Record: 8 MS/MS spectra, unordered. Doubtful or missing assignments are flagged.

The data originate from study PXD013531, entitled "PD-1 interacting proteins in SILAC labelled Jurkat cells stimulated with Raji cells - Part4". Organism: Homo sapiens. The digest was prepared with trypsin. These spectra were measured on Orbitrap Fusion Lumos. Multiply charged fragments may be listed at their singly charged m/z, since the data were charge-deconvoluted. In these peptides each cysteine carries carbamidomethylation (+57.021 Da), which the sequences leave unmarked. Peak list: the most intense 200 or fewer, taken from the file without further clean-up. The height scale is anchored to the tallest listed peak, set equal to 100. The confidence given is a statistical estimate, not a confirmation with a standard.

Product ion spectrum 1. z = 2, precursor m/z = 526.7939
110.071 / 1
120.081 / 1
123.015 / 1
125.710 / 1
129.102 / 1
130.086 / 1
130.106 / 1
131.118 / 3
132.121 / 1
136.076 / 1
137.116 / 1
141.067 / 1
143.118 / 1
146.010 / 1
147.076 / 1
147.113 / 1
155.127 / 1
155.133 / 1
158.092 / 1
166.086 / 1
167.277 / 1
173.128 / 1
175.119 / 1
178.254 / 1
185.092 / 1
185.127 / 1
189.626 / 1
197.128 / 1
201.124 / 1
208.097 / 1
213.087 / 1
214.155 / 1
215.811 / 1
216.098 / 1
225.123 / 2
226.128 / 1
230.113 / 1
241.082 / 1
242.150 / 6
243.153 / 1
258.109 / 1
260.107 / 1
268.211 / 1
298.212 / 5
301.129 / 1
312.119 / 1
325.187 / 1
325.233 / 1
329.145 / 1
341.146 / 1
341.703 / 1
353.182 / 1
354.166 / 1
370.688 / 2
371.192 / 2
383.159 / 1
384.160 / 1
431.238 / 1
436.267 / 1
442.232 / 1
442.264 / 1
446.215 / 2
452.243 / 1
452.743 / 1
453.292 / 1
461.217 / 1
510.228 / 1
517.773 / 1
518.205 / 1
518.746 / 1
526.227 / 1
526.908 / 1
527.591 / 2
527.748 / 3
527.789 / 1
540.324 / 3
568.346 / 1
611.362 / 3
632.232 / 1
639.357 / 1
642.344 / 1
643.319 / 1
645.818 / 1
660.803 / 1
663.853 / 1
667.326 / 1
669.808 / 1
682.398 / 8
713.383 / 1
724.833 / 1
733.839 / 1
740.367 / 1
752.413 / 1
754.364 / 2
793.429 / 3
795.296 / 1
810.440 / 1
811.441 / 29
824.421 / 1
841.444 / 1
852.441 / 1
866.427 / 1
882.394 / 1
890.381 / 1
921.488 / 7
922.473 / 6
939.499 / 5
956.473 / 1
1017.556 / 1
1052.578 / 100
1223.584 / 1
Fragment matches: 1052.578 (prec+) | 811.441 (y8+) | 682.398 (y7+) | 921.488 (y9-H2O+) | 242.150 (b2+) | 922.473 (y9-NH3+) | 939.499 (y9+) | 611.362 (y6+) | 793.429 (y8-H2O+) | 540.324 (y5+) | 225.123 (b2-NH3+) | 371.192 (b3+) | 325.233 (y3+) | 137.116 (y1-H2O+) | 155.127 (y1+) | 353.182 (b3-H2O+) | 453.292 (y4+) | 243.153 (b2+ M+1) | 214.155 (a2+) | 268.211 (y2+) | 230.113 (internal AAS) | 329.145 (internal QEA) | 341.703 (y7++) | 354.166 (b3-NH3+) | 436.267 (y4-NH3+) | 442.232 (b4+) | 226.128 (b2-NH3+ M+1)
Top hit: IQEAASQGLK(+8.01)
Assignment confidence: 0.99
Modified residues: a heavy SILAC label on K10 | Mass error: -2.0 ppm | Intensity explained: 79% | Cleavages seen: 9 of 9 | Protein: Raftlin (RFTN1, Q14699) | Observed mass: 1051.573 Da

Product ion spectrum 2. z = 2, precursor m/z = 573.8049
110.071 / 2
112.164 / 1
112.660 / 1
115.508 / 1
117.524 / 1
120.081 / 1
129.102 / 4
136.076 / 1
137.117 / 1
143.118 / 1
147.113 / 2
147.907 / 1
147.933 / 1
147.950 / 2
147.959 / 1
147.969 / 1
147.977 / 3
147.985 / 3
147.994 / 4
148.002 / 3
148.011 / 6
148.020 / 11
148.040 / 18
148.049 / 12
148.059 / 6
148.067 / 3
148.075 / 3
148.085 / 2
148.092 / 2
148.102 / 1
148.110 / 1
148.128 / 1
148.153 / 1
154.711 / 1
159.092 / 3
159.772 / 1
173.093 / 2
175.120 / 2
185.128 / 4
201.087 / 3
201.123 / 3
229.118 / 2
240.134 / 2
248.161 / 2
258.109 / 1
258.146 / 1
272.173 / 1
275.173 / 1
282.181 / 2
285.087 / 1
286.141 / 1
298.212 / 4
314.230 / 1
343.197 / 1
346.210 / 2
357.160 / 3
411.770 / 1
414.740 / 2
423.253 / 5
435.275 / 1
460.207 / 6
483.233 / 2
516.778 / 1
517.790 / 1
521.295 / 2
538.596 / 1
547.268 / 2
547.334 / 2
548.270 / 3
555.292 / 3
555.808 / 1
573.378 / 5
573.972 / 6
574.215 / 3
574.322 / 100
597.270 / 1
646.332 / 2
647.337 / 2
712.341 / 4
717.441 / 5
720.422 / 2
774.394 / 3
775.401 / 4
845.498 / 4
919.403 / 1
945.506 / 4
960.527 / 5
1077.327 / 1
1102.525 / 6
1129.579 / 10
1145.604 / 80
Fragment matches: 717.441 (y6+) | 960.527 (y8+) | 423.253 (y7++) | 185.128 (y1+) | 845.498 (y7+) | 159.092 (Imm-W) | 282.181 (y2+) | 547.334 (y4+) | 414.740 (y7-NH3++)
Top hit: WDQGLEK(+8.01)PR(+10.01)
Assignment confidence: 0.85
Lower-ranked matches: anything else (0.15)
Modified residues: a heavy SILAC label on K7 and a heavy SILAC label on R9 | Mass error: +0.4 ppm | Intensity explained: 7% | Cleavages seen: 6 of 8 | Protein: Protein flightless-1 homolog (FLII, Q13045) | Observed mass: 1145.595 Da

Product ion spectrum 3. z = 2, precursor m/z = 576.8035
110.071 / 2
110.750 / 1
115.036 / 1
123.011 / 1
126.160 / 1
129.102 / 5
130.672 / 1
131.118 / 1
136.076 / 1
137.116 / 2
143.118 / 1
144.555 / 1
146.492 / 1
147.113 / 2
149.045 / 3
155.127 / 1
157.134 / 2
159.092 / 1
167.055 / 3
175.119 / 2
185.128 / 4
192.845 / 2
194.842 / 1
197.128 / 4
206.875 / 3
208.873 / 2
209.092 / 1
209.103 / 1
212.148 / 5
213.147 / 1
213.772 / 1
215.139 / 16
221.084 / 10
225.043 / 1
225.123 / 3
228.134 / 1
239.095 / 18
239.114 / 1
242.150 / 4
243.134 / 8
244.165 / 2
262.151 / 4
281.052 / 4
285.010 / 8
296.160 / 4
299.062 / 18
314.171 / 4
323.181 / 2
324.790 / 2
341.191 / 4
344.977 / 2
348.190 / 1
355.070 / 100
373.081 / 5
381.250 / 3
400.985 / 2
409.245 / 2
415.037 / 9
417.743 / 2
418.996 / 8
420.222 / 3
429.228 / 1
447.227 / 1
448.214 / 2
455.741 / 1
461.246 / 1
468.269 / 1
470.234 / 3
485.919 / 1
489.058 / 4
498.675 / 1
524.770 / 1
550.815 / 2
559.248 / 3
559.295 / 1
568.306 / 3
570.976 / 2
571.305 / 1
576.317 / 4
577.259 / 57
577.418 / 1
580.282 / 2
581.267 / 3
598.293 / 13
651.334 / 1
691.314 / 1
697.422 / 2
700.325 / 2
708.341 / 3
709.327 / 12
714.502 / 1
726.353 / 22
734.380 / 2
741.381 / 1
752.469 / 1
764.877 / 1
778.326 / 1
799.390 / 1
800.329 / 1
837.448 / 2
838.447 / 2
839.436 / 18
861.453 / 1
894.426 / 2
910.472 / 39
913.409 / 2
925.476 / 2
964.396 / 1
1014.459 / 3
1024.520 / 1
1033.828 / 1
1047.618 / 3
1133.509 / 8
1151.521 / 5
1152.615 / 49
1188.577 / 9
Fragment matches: 910.472 (y8+) | 726.353 (y6+) | 839.436 (y7+) | 215.139 (a2+) | 598.293 (y5+) | 709.327 (y6-NH3+) | 243.134 (b2+) | 212.148 (y2+) | 314.171 (b3+) | 296.160 (b3-H2O+) | 341.191 (y3+) | 708.341 (y6-H2O+) | 225.123 (b2-H2O+) | 420.222 (y7++) | 581.267 (y5-NH3+) | 470.234 (y4+) | 580.282 (y5-H2O+) | 409.245 (b4-H2O+) | 323.181 (y3-H2O+) | 137.116 (y1-H2O+) | 447.227 (y8-NH3++) | 455.741 (y8++) | 155.127 (y1+)
Top hit: ELALQQEEGK(+8.01)
Assignment confidence: 0.99
Modified residues: a heavy SILAC label on K10 | Mass error: +0.9 ppm | Intensity explained: 28% | Cleavages seen: 8 of 9 | Protein: Mitochondrial chaperone BCS1 (BCS1L, Q9Y276) | Observed mass: 1151.592 Da

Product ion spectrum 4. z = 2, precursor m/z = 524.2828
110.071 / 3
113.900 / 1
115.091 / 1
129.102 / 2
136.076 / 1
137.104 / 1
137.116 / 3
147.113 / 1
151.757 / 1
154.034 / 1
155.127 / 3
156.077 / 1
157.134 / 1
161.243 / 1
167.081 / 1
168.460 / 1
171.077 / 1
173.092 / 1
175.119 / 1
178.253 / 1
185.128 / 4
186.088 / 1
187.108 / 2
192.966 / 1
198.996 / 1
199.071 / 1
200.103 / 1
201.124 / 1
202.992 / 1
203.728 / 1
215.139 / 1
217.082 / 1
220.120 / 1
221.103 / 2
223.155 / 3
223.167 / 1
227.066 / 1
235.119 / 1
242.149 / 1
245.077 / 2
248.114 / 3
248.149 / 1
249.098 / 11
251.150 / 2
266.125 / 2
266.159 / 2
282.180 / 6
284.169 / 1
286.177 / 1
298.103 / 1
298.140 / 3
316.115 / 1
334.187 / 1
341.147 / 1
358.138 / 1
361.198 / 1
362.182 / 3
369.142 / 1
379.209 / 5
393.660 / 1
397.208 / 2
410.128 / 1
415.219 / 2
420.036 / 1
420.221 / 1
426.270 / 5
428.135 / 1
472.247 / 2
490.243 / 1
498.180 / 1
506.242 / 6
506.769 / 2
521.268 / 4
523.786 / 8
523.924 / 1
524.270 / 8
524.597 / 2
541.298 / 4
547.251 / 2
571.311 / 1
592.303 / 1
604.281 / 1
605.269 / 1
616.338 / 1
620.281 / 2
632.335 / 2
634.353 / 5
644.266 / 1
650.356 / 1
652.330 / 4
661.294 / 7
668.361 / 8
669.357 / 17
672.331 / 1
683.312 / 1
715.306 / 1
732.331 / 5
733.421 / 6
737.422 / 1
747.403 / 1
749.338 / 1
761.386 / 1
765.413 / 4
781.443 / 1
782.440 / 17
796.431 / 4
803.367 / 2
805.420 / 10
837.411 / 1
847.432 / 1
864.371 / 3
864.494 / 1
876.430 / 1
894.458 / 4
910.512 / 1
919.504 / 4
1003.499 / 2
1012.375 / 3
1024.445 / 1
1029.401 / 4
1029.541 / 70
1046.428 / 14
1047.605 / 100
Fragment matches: 782.440 (y7+) | 669.357 (y6+) | 249.098 (b2-NH3+) | 379.209 (b3+) | 426.270 (y4+) | 919.504 (y8+) | 185.128 (y1+) | 652.330 (y6-NH3+) | 541.298 (y5+) | 765.413 (y7-NH3+) | 110.071 (Imm-H) | 248.114 (b2-H2O+) | 362.182 (b3-NH3+) | 266.125 (b2+) | 361.198 (b3-H2O+) | 490.243 (b4-NH3+) | 605.269 (b5-NH3+) | 604.281 (b5-H2O+) | 242.149 (internal GAL)
Top hit: QHIQDGALR(+10.01)
Assignment confidence: 0.99
Modified residues: a heavy SILAC label on R9 | Mass error: +1.3 ppm | Intensity explained: 20% | Cleavages seen: 6 of 8 | Protein: Mannosyl-oligosaccharide glucosidase (MOGS, Q13724) | Observed mass: 1046.551 Da

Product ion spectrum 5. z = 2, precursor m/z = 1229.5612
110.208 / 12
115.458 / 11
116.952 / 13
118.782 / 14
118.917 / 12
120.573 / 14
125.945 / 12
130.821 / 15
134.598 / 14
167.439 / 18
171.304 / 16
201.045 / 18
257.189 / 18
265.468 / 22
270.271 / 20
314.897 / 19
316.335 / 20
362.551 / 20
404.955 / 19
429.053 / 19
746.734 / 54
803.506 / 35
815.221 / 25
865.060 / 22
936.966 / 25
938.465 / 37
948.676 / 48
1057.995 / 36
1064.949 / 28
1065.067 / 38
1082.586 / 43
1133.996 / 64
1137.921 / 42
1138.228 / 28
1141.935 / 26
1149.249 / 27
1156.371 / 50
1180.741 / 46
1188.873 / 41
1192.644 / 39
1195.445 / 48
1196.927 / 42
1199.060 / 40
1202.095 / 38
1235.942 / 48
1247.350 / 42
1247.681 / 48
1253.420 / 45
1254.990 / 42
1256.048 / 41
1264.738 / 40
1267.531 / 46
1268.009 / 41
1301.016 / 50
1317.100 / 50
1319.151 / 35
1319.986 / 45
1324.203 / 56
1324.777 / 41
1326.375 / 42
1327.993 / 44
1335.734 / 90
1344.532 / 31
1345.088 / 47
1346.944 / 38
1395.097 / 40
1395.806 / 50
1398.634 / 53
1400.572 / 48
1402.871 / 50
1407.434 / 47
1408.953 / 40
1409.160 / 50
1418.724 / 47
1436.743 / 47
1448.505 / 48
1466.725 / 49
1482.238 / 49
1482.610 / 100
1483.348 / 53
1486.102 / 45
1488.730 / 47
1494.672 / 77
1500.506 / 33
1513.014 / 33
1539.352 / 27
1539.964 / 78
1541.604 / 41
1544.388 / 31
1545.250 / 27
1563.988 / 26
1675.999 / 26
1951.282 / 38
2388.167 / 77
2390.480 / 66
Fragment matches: 1335.734 (y11+) | 1541.604 (b13+)
Top hit: MQM(+15.99)LEDEDDLAYAETEK(+8.01)K(+8.01)TR(+10.01)
Assignment confidence: 0.30
Lower-ranked matches: M(+15.99)QMLEDEDDLAYAETEK(+8.01)K(+8.01)TR(+10.01) (0.10); anything else (0.60)
Observed mass: 2457.108 Da

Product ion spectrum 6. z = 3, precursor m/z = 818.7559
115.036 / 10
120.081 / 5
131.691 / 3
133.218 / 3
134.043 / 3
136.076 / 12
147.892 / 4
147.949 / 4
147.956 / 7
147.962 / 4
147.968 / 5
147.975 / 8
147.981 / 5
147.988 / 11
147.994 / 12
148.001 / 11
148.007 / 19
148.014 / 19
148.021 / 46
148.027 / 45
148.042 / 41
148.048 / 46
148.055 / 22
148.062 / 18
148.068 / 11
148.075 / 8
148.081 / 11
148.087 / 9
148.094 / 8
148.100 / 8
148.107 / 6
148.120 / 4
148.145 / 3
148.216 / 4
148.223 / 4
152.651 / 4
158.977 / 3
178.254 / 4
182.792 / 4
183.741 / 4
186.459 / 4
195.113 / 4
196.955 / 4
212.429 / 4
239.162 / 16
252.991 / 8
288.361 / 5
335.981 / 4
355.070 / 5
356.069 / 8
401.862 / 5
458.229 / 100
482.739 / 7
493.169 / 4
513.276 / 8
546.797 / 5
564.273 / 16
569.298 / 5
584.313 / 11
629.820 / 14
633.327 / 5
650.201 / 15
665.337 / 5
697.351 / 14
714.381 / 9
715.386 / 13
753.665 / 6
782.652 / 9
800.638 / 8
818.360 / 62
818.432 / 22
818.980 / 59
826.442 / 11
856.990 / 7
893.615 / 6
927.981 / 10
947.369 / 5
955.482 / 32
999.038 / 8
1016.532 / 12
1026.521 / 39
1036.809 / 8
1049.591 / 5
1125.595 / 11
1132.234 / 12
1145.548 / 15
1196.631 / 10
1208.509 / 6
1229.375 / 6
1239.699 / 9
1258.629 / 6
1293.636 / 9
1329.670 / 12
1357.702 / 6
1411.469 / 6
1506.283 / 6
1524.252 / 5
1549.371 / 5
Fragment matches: 1026.521 (y10+) | 955.482 (y9+) | 1145.548 (b11+) | 697.351 (b7+) | 136.076 (Imm-Y) | 1329.670 (b13+) | 584.313 (y6+) | 826.442 (y8+) | 1125.595 (y11+) | 1196.631 (y12+) | 714.381 (y21+++) | 513.276 (y5+) | 1258.629 (b12+) | 569.298 (b6+)
Top hit: SPELAAQPSTYLAVAEELADVSGK(+8.01)
Assignment confidence: 0.90
Modified residues: a heavy SILAC label on K24 | Mass error: +1.7 ppm | Intensity explained: 16% | Cleavages seen: 11 of 23 | Protein: Retinol dehydrogenase 13 (RDH13, Q8NBN7) | Observed mass: 2453.246 Da

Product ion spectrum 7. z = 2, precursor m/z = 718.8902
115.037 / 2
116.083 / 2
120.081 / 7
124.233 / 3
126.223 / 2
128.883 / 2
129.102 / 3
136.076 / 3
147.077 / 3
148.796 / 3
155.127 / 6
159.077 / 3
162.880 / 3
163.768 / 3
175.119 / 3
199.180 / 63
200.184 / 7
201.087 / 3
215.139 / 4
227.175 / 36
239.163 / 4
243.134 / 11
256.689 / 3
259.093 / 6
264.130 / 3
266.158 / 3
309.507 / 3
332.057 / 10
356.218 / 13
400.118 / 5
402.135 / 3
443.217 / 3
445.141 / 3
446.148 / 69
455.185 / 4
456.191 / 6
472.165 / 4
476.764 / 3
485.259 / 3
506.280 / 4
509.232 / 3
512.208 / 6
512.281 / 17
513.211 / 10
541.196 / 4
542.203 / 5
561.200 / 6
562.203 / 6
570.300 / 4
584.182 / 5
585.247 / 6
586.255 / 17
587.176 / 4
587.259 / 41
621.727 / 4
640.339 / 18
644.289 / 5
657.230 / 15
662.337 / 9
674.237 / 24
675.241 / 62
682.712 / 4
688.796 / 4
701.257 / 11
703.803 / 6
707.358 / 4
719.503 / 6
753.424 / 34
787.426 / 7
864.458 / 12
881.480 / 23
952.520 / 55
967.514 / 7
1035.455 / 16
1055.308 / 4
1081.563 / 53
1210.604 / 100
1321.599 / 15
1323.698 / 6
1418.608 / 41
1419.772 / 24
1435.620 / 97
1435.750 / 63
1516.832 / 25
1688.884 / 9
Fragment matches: 1210.604 (y10+) | 199.180 (a2+) | 952.520 (y8+) | 1081.563 (y9+) | 227.175 (b2+) | 753.424 (y6+) | 881.480 (y7+) | 640.339 (y5+) | 512.281 (y4+) | 356.218 (b3+) | 864.458 (y7-NH3+) | 200.184 (a2+ M+1) | 1323.698 (y11+) | 155.127 (y1+) | 485.259 (b4+) | 476.764 (y8++) | 443.217 (internal LEEA) | 266.158 (y2-H2O+)
Top hit: LLEEAQLQDLEK(+8.01)
Assignment confidence: 0.99
Modified residues: a heavy SILAC label on K12 | Mass error: +0.6 ppm | Intensity explained: 37% | Cleavages seen: 9 of 11 | Protein: Midasin (MDN1, Q9NU22) | Observed mass: 1435.766 Da

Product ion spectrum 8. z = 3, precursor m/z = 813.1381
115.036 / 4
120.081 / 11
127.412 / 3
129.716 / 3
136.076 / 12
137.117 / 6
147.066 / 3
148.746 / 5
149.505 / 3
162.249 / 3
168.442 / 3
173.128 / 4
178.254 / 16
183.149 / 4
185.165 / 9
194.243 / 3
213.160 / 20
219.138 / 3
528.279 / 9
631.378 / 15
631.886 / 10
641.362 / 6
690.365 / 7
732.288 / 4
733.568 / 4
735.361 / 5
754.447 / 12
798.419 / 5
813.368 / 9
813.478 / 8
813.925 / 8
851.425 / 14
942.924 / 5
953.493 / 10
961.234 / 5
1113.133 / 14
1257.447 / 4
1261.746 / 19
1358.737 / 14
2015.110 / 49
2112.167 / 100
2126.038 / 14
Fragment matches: 2112.167 (y19+) | 2015.110 (y18+) | 213.160 (b2+) | 1261.746 (y12+) | 631.378 (y12++) | 1113.133 (y20++) | 754.447 (y7+) | 136.076 (Imm-Y) | 631.886 (y12++ M+1) | 185.165 (a2+) | 528.279 (y5+) | 641.362 (y6+)
Top hit: IVLPPEYPMK(+8.01)PPSIILLTANGR(+10.01)
Assignment confidence: 0.90
Modified residues: a heavy SILAC label on K10 and a heavy SILAC label on R22 | Mass error: -0.4 ppm | Intensity explained: 59% | Cleavages seen: 7 of 21 | Protein: Ubiquitin-conjugating enzyme E2 J1 (UBE2J1, Q9Y385) | Observed mass: 2436.392 Da